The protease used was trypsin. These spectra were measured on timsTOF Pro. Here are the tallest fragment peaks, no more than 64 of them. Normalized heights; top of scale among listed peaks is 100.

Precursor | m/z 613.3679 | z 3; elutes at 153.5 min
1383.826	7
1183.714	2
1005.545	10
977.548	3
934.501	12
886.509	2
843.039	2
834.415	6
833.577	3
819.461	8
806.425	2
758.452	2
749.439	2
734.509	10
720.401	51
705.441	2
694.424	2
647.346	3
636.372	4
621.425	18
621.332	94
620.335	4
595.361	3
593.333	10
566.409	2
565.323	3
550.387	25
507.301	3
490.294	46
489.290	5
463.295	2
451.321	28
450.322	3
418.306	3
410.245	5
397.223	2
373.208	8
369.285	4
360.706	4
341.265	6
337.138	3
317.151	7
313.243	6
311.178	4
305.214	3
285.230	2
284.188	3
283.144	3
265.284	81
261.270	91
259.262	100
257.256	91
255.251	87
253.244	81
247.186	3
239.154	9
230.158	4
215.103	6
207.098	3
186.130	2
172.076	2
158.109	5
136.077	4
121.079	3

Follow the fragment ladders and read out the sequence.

The precursor's neutral mass is 1837.082 Da, given m/z 613.3679 and charge 3+.

Take water plus a proton (19.018) as the start and read the y series from the C-terminus:
y1 451.321: +432.303 = K(+304.21)
y2 550.387: +99.066 = V
y3 621.425: +71.038 = A
y4 734.509: +113.084 = L/I
y5 833.577: +99.068 = V
Delta (MH+ - last y): 1004.51 = an unassigned stretch

Series: b; read from: N-terminus; start: a proton (1.007):
b2 490.294: +489.287 = a gap that could be A + N, or G + Q, after taking off the terminal +304.21
b3 621.332: +131.038 = M
b4 720.401: +99.069 = V
b5 819.461: +99.060 = V
b6 934.501: +115.040 = D
b7 1005.545: +71.044 = A

Together the steps give (489.287 Da)MVVDAVLAVK(+304.21), with each open stretch written as its mass. Any L could be I.

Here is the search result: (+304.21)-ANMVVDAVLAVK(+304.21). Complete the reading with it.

(+304.21)-AN weighs 489.287, for the gap of 489.287.
The peptide's calculated mass is 1837.099 Da.

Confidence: probable, 90%
Interpreted peaks:
451.321	y1
550.387	y2
621.425	y3
734.509	y4
833.577	y5
490.294	b2
621.332	b3
720.401	b4
819.461	b5
934.501	b6
1005.545	b7
593.333	a3
305.214	intact tag